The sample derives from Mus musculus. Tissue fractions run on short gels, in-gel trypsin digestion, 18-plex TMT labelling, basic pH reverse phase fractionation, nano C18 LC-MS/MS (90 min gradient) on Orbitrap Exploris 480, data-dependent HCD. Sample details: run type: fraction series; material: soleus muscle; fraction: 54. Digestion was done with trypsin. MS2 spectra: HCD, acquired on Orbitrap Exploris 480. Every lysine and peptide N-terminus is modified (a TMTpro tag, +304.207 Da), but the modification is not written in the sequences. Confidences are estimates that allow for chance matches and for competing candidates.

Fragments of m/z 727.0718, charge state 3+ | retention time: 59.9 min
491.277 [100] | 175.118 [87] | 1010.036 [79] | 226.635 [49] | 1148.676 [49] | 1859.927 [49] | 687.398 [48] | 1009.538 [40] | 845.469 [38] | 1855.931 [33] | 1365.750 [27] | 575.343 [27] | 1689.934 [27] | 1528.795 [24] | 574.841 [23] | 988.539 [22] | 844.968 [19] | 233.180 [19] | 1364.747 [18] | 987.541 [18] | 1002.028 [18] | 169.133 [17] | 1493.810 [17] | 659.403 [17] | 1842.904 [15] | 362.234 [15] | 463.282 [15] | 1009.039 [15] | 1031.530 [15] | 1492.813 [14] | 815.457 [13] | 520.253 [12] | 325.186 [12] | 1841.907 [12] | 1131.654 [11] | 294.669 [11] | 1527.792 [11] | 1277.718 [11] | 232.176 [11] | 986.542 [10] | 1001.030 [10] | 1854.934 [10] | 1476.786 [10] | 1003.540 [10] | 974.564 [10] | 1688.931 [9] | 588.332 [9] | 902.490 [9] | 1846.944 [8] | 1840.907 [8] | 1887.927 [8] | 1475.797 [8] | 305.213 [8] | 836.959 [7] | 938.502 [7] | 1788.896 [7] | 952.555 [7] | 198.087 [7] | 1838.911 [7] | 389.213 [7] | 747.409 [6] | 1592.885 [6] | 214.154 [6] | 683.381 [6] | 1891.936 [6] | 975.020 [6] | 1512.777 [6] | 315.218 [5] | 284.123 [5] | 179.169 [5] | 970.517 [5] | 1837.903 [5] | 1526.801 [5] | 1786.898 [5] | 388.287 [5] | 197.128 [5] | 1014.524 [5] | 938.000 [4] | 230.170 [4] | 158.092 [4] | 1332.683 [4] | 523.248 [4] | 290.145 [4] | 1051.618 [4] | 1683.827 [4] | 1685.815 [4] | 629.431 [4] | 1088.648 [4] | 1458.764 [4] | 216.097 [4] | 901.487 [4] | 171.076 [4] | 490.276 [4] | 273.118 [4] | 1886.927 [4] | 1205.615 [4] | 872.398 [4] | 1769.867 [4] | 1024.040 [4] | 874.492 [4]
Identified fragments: {"175.118": "y1", "290.145": "y2", "389.213": "y3", "520.253": "y4", "952.555": "y5", "1051.618": "y6", "1148.676": "y7", "574.841": "y7++", "1277.718": "y8", "1364.747": "y9", "1492.813": "y10", "1688.931": "y12", "844.968": "y12++", "362.234": "b1", "491.277": "b2", "588.332": "b3", "687.398": "b4", "815.457": "b5", "902.490": "b6", "1031.530": "b7", "158.092": "y1-NH3", "273.118": "y2-NH3", "1131.654": "y7-NH3", "463.282": "a2", "659.403": "a4", "874.492": "a6", "1003.540": "a7", "325.186": "int(PVQ)", "629.431": "int(PVK)", "974.564": "int(PVKMVD)", "305.213": "whole tag", "575.343": "y7++ iso1", "845.469": "y12++ iso1", "1365.750": "y9 iso1", "1493.810": "y10 iso1"}
First choice: GEPVQSEPVKMVDR
Confidence: almost certain, 99%
Close rivals: none found
Theoretical neutral mass: 2178.1964 Da
Intensity explained: 48%
Backbone bonds with an ion: 13 of 13
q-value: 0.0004
Protein: Titin (Ttn, A2ASS6)
Residues: 22344-22357
Precursor neutral mass: 2178.194 Da
Residues the ladder does not order: none